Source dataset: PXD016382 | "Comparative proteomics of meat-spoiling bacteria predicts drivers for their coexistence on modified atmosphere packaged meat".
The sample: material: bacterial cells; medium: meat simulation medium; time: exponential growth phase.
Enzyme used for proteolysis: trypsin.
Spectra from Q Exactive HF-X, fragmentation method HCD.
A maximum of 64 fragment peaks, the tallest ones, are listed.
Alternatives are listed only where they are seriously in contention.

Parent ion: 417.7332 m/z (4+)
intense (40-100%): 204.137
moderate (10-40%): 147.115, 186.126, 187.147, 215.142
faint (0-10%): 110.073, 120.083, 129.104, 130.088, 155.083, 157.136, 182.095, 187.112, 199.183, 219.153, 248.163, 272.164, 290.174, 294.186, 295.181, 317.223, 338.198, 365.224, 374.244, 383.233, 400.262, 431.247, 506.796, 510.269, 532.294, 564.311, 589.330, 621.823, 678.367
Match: QAIIDDGRPAVTHFK (0.99)
Chemical formula: C74H118N22O22 | Monoisotopic mass: 1666.8791 Da | Bonds covered: 8 of 14 | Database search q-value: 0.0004 | Protein's organism: Carnobacterium maltaromaticum | Residues whose order the peaks leave open: Q1-I3, G7-V11
Annotation:
* 147.115 = y1+
* 294.186 = y2+
* 431.247 = y3+
* 532.294 = y4+
* 506.796 = y9++
* 338.198 = y9+++
* 564.311 = y10++
* 621.823 = y11++
* 678.367 = y12++
* 129.104 = y1-H2O+
* 130.088 = y1-NH3+
* 182.095 = b2-H2O+
* 295.181 = b3-H2O+
* 510.269 = b10-H2O++
* 110.073 = imm H
* 120.083 = imm F